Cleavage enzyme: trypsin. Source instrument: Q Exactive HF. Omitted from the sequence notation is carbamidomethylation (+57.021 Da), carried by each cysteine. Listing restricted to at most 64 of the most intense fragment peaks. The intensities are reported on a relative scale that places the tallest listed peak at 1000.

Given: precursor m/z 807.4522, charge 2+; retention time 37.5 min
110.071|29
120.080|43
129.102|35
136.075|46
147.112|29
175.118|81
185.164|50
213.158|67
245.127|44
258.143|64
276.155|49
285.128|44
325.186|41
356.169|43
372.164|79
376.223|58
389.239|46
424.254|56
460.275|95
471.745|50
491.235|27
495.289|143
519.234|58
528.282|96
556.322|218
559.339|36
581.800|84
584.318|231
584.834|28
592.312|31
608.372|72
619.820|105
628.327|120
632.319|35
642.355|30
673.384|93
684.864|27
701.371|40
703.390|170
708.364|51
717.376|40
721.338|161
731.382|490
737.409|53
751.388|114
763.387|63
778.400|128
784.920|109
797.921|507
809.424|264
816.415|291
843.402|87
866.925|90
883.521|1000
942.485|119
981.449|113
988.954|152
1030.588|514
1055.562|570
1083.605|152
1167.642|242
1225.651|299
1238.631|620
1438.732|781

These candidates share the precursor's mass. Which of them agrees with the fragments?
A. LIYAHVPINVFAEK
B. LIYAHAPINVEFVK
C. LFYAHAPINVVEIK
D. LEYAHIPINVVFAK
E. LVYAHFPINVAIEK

Option E, LVYAHFPINVAIEK. How many b and y ions match? 2 for A, 2 for B, 4 for C, 1 for D and 17 for E.

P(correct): 0.99
Annotation:
ion	m/z
imm. H	110.071
imm. F	120.080
y1-H2O	129.102
imm. Y	136.075
y1	147.112
a2	185.164
b2	213.158
int(FP)	245.127
y2-H2O	258.143
y2	276.155
int(PIN)	325.186
int(AHF)	356.169
int(YAH)	372.164
b3	376.223
y3	389.239
int(PINV)	424.254
y4	460.275
int(PINVA)	495.289
int(YAHF)	519.234
b9++	528.282
a5	556.322
y5	559.339
b5	584.318
int(PINVAI)	608.372
y6	673.384
y12++	701.371
a6	703.390
b6	731.382
y8	883.521
y9	1030.588
b9	1055.562
y10	1167.642
b11	1225.651